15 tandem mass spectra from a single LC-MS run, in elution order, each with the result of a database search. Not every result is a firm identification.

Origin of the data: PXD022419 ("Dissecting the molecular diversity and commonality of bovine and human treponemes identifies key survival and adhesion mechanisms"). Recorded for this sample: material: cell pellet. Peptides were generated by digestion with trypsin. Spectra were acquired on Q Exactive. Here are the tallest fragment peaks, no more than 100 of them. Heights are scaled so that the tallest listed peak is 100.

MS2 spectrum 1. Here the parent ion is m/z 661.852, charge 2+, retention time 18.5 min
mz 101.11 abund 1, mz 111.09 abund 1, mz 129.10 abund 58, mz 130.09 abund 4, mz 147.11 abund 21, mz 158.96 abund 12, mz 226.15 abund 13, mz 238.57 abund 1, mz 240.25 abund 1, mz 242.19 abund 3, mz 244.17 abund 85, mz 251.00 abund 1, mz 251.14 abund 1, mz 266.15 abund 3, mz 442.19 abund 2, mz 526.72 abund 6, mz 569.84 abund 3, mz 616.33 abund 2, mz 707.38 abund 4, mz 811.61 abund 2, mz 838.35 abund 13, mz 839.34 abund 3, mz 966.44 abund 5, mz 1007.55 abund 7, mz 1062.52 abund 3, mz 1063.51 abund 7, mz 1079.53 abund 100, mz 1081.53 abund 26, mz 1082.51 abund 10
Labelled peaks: 101.11 (K immonium); 129.10 (y1-H2O); 130.09 (y1-NH3); 147.11 (y1); 226.15 (y2-H2O); 242.19 (b2); 244.17 (y2); 616.33 (y5); 707.38 (b6); 1062.52 (b9-NH3); 1063.51 (y9-H2O); 1079.53 (b9)
Best candidate: IKTNIDEKDPK plus a sodium ion in place of a proton (+21.982 Da), site not determined
ID confidence: tentative, 40%
Other candidates: something unlisted [tentative, 60%]

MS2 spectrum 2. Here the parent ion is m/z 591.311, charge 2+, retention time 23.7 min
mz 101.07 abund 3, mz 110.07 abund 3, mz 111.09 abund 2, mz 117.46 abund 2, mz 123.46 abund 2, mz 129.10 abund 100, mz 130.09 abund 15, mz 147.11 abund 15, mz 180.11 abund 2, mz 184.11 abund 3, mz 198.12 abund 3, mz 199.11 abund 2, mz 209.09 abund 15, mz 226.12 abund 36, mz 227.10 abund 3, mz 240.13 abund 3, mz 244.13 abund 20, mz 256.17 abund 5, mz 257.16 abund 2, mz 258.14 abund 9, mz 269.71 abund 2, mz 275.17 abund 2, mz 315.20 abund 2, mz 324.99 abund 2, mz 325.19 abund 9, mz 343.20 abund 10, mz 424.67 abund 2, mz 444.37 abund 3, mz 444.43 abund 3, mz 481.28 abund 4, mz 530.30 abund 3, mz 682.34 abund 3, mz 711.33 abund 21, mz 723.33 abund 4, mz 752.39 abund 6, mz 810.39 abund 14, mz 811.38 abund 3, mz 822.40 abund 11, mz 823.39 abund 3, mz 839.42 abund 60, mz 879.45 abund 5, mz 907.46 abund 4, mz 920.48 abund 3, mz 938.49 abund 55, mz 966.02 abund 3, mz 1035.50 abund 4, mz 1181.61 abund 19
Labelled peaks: 101.07 (Q immonium); 129.10 (y1-H2O); 130.09 (y1-NH3); 147.11 (y1); 226.12 (b2-H2O); 227.10 (b2-NH3); 244.13 (b2); 257.16 (y2-H2O); 258.14 (y2-NH3); 275.17 (y2); 315.20 (a3); 325.19 (b3-H2O); 343.20 (b3); 723.33 (b7); 752.39 (y7); 822.40 (y8-NH3); 839.42 (y8); 907.46 (b9); 920.48 (y9-H2O); 938.49 (y9); 1035.50 (b10); 1181.61 (precursor)
Best candidate: DKVSAAEIAQK plus a sodium ion in place of a proton (+21.982 Da), site not determined
ID confidence: good, 90%

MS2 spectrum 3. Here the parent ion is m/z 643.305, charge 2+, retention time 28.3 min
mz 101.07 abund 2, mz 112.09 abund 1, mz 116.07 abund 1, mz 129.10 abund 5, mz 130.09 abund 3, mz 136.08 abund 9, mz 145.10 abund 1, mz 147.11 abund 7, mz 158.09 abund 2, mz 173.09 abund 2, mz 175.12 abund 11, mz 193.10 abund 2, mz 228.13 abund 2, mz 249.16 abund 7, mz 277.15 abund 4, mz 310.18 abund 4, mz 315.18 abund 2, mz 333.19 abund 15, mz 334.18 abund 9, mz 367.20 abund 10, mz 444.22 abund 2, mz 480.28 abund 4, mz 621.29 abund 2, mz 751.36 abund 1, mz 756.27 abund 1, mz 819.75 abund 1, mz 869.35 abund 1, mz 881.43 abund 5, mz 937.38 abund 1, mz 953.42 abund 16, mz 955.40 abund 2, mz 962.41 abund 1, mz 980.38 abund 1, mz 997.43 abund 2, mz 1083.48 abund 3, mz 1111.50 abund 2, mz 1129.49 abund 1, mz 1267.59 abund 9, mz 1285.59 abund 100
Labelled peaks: 101.07 (Q immonium); 112.09 (R-NH3 immonium); 145.10 (a2); 158.09 (y1-NH3); 173.09 (b2); 175.12 (y1); 315.18 (y3-H2O); 333.19 (y3); 751.36 (b7); 953.42 (b9); 997.43 (y9-NH3); 1285.59 (precursor)
Best candidate: ATVQISESDASR with a sodium ion in place of a proton (+21.982 Da) (unlocalised)
ID confidence: speculative, 35%
Other candidates: something unlisted [fair, 65%]

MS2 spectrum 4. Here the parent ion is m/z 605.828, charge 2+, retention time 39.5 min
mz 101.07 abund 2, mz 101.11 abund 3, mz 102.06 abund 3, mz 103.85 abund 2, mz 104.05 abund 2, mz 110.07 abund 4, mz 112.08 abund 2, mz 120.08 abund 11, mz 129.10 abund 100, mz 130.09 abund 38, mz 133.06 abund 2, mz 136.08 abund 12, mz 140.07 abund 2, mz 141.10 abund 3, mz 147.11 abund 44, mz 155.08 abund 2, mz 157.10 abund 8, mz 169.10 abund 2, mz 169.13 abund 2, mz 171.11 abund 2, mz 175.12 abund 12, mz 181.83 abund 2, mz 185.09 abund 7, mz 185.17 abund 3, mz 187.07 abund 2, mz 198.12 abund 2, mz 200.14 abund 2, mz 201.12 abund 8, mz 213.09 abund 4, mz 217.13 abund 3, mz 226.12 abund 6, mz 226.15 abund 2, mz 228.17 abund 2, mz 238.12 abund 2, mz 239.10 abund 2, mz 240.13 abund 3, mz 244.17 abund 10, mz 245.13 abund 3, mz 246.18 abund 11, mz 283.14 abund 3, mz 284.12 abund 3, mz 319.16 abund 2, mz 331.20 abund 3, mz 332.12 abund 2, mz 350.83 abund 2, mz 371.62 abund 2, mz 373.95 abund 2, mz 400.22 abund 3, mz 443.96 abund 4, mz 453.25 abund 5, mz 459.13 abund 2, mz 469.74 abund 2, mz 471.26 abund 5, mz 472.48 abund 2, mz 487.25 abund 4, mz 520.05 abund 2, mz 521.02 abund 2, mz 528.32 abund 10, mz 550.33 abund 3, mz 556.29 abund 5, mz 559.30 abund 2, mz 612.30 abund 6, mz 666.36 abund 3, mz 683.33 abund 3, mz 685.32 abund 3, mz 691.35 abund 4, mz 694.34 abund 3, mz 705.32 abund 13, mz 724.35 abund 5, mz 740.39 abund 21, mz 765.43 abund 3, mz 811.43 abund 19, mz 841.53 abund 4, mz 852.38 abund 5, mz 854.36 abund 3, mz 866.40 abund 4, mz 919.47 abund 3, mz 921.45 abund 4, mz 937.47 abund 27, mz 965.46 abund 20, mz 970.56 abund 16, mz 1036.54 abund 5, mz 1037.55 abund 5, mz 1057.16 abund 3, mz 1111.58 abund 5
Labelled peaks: 101.11 (K immonium); 120.08 (F immonium); 129.10 (a2); 130.09 (y1-NH3); 141.10 (internal-AP-CO); 147.11 (y1); 157.10 (b2); 169.10 (internal-AP); 200.14 (internal-KA); 228.17 (y2-H2O); 246.18 (y2); 400.22 (b4); 453.25 (b5-H2O); 471.26 (b5); 556.29 (y10²⁺); 705.32 (b7); 740.39 (y6); 811.43 (y7); 852.38 (b8); 937.47 (a9); 965.46 (b9); 1036.54 (y9-H2O); 1111.58 (y10)
Best candidate: VGDKAPDFLVK and a sodium ion in place of a proton (+21.982 Da), position not fixed by the fragments
ID confidence: good, 90%

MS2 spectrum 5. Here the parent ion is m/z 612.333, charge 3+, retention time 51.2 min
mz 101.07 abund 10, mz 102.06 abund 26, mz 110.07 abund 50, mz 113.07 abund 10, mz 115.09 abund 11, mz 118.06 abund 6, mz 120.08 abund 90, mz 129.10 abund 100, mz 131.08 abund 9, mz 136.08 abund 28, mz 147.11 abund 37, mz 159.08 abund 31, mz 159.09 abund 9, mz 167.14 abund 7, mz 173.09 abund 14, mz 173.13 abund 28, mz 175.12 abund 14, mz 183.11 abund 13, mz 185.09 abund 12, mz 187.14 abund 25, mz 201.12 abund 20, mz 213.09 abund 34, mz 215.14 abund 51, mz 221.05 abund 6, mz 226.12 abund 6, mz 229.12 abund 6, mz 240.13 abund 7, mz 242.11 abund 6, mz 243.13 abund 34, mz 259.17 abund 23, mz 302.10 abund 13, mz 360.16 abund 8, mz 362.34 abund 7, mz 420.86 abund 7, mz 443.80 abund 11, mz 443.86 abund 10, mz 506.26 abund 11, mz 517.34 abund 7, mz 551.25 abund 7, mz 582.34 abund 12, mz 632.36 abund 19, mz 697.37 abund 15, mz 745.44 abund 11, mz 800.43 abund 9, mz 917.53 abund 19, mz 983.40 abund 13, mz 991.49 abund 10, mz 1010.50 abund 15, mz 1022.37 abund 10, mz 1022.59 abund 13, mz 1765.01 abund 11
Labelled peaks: 102.06 (E immonium); 120.08 (F immonium); 129.10 (y1-H2O); 131.08 (a2); 147.11 (y1); 159.08 (b2); 242.11 (b3-H2O); 259.17 (y4²⁺); 360.16 (internal-PDF); 517.34 (y4); 582.34 (y10²⁺); 632.36 (y5); 745.44 (y6); 917.53 (y8)
Best candidate: TGTVTPDFVTAIN[Deamidated]ELKK
ID confidence: good, 90%
Elemental formula: C82H135N19O28; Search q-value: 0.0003; Residues whose order the peaks leave open: T1-G2, T3-D7, F8-V9, T10-A11, E14-K16

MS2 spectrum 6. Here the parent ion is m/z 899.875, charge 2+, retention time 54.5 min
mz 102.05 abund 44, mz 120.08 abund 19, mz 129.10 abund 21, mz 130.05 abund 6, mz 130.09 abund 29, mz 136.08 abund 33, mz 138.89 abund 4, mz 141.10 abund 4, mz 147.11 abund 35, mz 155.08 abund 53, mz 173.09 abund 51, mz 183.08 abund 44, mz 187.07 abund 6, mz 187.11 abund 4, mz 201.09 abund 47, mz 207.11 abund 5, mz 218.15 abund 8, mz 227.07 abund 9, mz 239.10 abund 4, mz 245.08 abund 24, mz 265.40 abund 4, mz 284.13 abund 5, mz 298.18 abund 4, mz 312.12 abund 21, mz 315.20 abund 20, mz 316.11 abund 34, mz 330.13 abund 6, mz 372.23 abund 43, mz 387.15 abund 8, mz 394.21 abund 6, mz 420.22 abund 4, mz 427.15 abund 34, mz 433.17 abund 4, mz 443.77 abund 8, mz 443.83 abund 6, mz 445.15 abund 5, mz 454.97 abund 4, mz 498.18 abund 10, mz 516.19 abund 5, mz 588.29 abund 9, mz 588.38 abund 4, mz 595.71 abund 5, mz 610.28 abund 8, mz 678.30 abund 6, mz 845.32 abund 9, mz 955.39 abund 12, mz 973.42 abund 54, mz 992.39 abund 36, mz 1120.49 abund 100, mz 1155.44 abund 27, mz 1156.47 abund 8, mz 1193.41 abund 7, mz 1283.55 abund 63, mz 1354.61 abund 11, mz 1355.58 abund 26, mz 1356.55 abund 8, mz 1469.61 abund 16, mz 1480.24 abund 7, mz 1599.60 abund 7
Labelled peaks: 102.05 (a1); 120.08 (F immonium); 129.10 (y1-H2O); 130.09 (y1-NH3); 136.08 (Y immonium); 147.11 (y1); 155.08 (internal-GP); 173.09 (a2); 183.08 (b2-H2O); 187.07 (internal-DA); 201.09 (b2); 218.15 (y2); 227.07 (internal-ED-H2O); 245.08 (internal-ED); 298.18 (y3-NH3); 312.12 (b3-H2O); 315.20 (y3); 316.11 (internal-AED); 330.13 (b3); 372.23 (y4); 387.15 (internal-AEDA); 427.15 (b4-H2O); 445.15 (b4); 498.18 (b5-H2O); 516.19 (b5); 588.29 (y6); 973.42 (y9); 1120.49 (y10); 1283.55 (y11); 1354.61 (y12); 1469.61 (y13)
Best candidate: EAEDAYFSFESEGPAK + a sodium ion in place of a proton (+21.982 Da) (site open)
ID confidence: good, 90%

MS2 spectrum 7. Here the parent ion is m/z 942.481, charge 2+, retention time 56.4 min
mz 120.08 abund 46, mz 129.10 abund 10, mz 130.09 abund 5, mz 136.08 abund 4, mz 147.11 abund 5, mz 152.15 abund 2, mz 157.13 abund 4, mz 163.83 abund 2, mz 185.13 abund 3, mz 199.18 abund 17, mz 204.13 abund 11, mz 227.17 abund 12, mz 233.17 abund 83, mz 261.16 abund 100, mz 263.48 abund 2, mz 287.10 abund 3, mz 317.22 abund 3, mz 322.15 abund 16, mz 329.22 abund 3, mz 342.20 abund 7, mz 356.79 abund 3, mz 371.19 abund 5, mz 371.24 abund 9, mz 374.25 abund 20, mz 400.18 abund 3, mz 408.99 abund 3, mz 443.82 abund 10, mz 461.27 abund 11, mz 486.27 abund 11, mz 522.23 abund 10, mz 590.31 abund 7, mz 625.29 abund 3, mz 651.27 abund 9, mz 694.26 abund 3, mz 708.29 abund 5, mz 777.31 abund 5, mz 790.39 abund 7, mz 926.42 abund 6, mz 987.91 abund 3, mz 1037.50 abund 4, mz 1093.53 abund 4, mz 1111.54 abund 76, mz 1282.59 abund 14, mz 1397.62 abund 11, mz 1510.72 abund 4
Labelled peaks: 129.10 (y1-H2O); 130.09 (y1-NH3); 147.11 (y1); 199.18 (internal-II-CO); 204.13 (y2); 227.17 (internal-II); 233.17 (a2); 261.16 (b2); 287.10 (internal-DGN); 317.22 (y3); 322.15 (internal-PAH[Oxidation]); 342.20 (internal-IID); 374.25 (b3); 400.18 (internal-IDGN); 461.27 (y5); 522.23 (internal-PAH[Oxidation]AE); 590.31 (y6); 651.27 (internal-PAH[Oxidation]AEE); 790.39 (y8); 926.42 (y9-NH3); 1093.53 (y11-H2O); 1111.54 (y11); 1282.59 (y13); 1397.62 (y14); 1510.72 (y15)
Best candidate: FIIIDGNPAH[Oxidation]AEEGSLGK
ID confidence: fair, 75%
Other candidates: something unlisted [speculative, 25%]

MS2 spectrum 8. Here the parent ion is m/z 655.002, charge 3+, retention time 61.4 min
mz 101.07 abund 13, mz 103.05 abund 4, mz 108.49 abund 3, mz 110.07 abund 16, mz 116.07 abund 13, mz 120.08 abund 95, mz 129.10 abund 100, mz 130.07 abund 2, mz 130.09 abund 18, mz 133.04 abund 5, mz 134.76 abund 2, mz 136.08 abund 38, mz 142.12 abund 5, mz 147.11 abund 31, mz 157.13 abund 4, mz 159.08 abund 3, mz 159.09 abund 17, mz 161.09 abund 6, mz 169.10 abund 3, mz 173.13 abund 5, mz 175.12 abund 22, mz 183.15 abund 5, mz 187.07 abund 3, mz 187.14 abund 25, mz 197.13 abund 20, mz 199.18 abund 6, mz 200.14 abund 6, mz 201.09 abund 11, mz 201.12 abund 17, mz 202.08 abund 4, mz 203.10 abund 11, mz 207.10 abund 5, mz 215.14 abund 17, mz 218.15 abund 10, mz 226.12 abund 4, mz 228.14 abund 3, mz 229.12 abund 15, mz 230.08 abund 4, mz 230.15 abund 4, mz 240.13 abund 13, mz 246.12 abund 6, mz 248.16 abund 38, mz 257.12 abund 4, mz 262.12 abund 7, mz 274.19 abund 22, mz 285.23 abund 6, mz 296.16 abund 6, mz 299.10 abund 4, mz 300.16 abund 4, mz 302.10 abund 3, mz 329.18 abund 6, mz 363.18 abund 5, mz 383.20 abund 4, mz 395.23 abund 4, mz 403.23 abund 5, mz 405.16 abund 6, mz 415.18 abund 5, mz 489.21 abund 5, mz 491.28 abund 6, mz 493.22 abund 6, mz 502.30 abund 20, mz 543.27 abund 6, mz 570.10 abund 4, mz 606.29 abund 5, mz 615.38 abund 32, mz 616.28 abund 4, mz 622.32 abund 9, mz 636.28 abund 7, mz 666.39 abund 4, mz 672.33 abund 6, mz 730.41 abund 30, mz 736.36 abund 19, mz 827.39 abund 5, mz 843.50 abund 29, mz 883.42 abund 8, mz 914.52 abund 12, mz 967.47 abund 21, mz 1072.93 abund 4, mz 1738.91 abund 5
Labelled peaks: 101.07 (Q immonium); 175.12 (y1); 187.14 (a2); 197.13 (b2-H2O); 215.14 (b2); 274.19 (y2); 300.16 (internal-ALD); 403.23 (y3); 493.22 (b4); 502.30 (y4); 615.38 (y5); 730.41 (y6); 843.50 (y7)
Best candidate: LTM[Oxidation]MLNSNQALDIVEVR
ID confidence: good, 90%
Elemental formula: C82H143N23O28S2; Residues whose order the peaks leave open: L1-T2, M3-M4, L5-A10

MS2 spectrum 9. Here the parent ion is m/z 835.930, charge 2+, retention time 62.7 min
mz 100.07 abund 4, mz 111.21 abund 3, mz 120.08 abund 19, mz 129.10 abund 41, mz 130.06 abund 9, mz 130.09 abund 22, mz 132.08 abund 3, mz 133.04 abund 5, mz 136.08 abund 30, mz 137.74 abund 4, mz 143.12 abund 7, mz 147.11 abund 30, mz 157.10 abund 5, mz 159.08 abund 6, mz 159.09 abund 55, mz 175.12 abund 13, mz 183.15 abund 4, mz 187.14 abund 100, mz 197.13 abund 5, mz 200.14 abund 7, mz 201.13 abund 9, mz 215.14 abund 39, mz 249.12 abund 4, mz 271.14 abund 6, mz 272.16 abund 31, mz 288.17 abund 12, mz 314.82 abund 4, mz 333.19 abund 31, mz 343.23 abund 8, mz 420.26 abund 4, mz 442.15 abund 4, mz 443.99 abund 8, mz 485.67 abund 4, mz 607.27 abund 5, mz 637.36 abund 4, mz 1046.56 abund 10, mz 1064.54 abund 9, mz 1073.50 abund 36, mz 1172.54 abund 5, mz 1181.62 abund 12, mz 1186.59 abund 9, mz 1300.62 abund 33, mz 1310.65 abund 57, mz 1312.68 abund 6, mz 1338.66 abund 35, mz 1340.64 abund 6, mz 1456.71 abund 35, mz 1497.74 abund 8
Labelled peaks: 129.10 (y1-H2O); 130.09 (y1-NH3); 136.08 (Y immonium); 147.11 (y1); 157.10 (internal-GV); 159.09 (W immonium); 187.14 (a2); 197.13 (b2-H2O); 215.14 (b2); 271.14 (internal-GVN); 272.16 (b3); 333.19 (y2); 1073.50 (y8); 1186.59 (y9); 1300.62 (y10); 1338.66 (b12); 1456.71 (y12)
Best candidate: TLGVNIAIQNYEWK with a sodium ion in place of a proton (+21.982 Da); the site is not settled
ID confidence: good, 90%

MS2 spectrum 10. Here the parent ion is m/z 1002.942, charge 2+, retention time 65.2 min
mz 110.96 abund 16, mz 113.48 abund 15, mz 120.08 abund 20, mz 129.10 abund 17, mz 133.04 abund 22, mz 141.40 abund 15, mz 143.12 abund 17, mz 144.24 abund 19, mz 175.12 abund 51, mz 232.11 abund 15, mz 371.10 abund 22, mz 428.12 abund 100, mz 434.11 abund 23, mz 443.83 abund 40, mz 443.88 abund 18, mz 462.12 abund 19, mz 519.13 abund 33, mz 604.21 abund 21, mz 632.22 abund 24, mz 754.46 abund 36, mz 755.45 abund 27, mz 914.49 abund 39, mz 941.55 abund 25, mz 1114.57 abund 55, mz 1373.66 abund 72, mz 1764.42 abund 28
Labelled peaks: 133.04 (C(cam) immonium); 175.12 (y1); 434.11 (a4); 462.12 (b4); 519.13 (b5); 632.22 (b6); 754.46 (y6); 914.49 (y7); 1114.57 (y9); 1373.66 (y11)
Best candidate: C[Pyro-carbamidomethyl]TGC[Carbamidomethyl]GIC[Carbamidomethyl]VAEC[Carbamidomethyl]PQQILR
ID confidence: tentative, 40%
Other candidates: something unlisted [tentative, 60%]

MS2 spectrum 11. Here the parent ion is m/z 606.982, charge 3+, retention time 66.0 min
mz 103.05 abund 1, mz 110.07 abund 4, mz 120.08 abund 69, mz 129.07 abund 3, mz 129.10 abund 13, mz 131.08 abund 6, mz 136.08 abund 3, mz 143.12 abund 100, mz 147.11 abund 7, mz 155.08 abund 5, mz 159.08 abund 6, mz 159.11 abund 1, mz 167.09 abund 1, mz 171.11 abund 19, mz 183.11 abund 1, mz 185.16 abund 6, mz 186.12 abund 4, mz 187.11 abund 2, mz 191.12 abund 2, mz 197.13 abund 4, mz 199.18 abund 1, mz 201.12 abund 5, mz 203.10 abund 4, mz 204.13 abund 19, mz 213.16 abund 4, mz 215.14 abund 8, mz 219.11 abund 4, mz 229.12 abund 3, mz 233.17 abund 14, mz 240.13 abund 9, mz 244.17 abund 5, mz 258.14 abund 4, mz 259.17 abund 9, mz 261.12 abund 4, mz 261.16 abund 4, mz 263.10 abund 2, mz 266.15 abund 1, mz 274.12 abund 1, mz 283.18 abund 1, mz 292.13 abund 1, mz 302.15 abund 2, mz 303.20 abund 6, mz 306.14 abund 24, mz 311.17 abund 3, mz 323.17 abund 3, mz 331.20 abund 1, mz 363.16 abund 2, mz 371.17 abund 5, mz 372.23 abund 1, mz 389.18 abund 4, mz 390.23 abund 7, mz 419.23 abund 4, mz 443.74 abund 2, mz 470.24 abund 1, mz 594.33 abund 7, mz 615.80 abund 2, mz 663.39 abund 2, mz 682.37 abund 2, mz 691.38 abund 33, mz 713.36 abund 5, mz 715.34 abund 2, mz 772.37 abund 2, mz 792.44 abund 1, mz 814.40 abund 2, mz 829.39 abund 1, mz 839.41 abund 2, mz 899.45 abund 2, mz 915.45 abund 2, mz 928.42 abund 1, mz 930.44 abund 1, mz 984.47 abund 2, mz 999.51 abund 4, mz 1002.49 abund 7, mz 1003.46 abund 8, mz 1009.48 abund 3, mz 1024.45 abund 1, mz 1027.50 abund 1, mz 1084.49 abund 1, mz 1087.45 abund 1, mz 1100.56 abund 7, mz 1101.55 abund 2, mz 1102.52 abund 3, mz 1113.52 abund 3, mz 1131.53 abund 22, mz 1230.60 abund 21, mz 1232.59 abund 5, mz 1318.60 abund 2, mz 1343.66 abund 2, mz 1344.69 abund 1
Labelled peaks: none
Best candidate: unassigned

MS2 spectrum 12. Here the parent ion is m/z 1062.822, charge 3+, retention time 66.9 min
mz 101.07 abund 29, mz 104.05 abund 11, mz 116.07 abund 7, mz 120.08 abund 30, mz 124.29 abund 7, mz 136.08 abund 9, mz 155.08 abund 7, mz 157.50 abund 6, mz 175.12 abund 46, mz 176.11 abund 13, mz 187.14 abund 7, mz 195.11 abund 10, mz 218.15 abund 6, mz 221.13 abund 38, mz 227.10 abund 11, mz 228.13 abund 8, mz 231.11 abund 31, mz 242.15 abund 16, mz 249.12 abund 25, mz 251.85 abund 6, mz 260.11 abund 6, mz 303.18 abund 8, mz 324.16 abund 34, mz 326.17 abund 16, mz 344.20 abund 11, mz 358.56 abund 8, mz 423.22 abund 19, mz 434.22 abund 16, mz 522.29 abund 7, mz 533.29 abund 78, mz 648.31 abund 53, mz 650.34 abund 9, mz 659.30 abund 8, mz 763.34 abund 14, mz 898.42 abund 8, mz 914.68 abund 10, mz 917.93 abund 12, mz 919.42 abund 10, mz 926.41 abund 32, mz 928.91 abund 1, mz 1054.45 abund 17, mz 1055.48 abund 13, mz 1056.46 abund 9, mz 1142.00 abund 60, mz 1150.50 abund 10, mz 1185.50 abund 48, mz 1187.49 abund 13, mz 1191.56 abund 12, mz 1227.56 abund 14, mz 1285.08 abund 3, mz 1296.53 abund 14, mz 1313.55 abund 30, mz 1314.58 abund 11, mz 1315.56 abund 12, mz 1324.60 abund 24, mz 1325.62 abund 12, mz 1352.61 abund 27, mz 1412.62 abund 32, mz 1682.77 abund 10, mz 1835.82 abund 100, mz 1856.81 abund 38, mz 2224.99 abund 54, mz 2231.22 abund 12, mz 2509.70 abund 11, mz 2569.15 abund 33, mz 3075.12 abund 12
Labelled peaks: 101.07 (Q immonium); 104.05 (M immonium); 120.08 (F immonium); 136.08 (Y immonium); 155.08 (internal-GP); 175.12 (y1); 195.11 (internal-PP); 221.13 (a2); 228.13 (internal-VQ); 231.11 (b2-H2O); 242.15 (internal-LQ); 249.12 (b2); 260.11 (internal-QM); 303.18 (y2); 344.20 (b3-H2O); 434.22 (y3); 533.29 (y4); 648.31 (y5); 763.34 (y6); 926.41 (y7); 928.91 (y15²⁺); 1054.45 (y8); 1056.46 (y18-NH3²⁺); 1142.00 (y20²⁺); 1185.50 (y9); 1191.56 (y21²⁺); 1296.53 (y10-NH3); 1313.55 (y10); 1412.62 (y11); 1856.81 (y15)
Best candidate: FTLQEDAVGPGSQPPEVVQMQYDDVMQR with a sodium ion in place of a proton (+21.982 Da); the site is not settled
ID confidence: good, 90%

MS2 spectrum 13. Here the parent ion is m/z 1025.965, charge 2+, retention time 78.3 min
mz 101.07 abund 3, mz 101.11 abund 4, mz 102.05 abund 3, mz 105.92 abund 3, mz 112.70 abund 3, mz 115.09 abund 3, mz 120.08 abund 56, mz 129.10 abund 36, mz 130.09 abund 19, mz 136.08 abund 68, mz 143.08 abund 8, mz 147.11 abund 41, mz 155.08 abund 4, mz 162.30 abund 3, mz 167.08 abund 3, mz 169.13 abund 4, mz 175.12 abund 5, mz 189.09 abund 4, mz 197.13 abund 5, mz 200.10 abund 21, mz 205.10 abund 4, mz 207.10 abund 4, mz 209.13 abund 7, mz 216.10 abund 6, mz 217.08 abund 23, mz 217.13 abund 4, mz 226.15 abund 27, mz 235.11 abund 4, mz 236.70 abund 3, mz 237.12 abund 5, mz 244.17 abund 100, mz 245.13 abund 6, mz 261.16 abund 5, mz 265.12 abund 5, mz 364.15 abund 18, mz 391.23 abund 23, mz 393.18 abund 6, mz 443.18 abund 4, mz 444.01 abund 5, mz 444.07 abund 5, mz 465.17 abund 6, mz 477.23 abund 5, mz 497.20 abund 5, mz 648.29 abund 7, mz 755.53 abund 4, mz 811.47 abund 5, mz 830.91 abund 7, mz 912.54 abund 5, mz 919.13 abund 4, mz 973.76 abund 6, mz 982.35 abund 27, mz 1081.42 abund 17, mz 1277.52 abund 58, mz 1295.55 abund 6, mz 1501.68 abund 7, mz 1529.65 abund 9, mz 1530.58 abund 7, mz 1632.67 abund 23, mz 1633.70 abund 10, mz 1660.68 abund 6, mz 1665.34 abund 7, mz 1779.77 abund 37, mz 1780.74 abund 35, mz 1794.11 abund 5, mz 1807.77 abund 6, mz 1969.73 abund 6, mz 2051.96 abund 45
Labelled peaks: 101.11 (K immonium); 102.05 (E immonium); 115.09 (a2); 120.08 (F immonium); 129.10 (y1-H2O); 130.09 (y1-NH3); 136.08 (Y immonium); 143.08 (b2); 147.11 (y1); 200.10 (b3); 226.15 (y2-H2O); 235.11 (internal-YA); 237.12 (internal-TY-CO); 244.17 (y2); 265.12 (internal-TY); 391.23 (y3); 465.17 (b6); 982.35 (b10); 1081.42 (b11); 1277.52 (b13-H2O); 1295.55 (b13); 1529.65 (b15); 1660.68 (b16); 1779.77 (a17); 1807.77 (b17)
Best candidate: AAGAGDC[Carbamidomethyl]IEDVLTYAMFPK and a sodium ion in place of a proton (+21.982 Da), position not fixed by the fragments
ID confidence: good, 90%

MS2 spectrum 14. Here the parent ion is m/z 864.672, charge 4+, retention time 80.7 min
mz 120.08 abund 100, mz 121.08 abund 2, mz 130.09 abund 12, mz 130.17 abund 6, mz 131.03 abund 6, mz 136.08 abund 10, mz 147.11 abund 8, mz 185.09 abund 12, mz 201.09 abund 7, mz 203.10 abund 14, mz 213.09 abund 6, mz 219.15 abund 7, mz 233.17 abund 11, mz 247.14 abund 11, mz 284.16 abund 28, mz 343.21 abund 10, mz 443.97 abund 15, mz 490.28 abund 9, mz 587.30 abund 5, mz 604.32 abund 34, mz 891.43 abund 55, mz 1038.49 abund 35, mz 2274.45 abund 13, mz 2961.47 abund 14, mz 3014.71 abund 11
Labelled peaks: 120.08 (F immonium); 136.08 (Y immonium); 185.09 (b2-H2O); 201.09 (internal-AE); 203.10 (b2); 219.15 (internal-VF-CO); 247.14 (internal-VF); 284.16 (b3-H2O); 343.21 (y3); 490.28 (y4); 587.30 (y5-NH3); 604.32 (y5); 891.43 (y8); 1038.49 (y9)
Best candidate: TTVFLSDINNFAEM[Oxidation]NKVYAEIFGTENFPAR selected as M+1
ID confidence: tentative, 55%
Other candidates: something unlisted [tentative, 45%]

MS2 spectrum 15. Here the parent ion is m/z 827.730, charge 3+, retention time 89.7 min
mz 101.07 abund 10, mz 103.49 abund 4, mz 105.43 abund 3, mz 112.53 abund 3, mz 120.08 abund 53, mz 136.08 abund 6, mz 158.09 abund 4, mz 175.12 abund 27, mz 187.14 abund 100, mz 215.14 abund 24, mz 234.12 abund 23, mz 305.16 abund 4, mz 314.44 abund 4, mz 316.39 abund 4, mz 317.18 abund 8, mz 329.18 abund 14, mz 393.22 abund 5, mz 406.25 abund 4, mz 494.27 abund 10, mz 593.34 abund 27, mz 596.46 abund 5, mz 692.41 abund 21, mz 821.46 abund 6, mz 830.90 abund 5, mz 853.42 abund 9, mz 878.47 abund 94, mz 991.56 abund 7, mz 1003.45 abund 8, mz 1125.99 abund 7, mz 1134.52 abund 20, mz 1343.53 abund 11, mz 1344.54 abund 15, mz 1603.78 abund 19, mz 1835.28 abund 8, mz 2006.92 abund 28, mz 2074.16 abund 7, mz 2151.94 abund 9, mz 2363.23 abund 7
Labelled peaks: 120.08 (F immonium); 158.09 (y1-NH3); 175.12 (y1); 187.14 (a2); 215.14 (b2); 305.16 (y2-NH3); 329.18 (b3); 393.22 (y3); 494.27 (y4); 593.34 (y5); 692.41 (y6); 821.46 (y7); 878.47 (y8); 991.56 (y9); 1603.78 (y15)
Best candidate: TINFWDTPGSSDFIGEVVTAFR plus a sodium ion in place of a proton (+21.982 Da), site not determined
ID confidence: good, 90%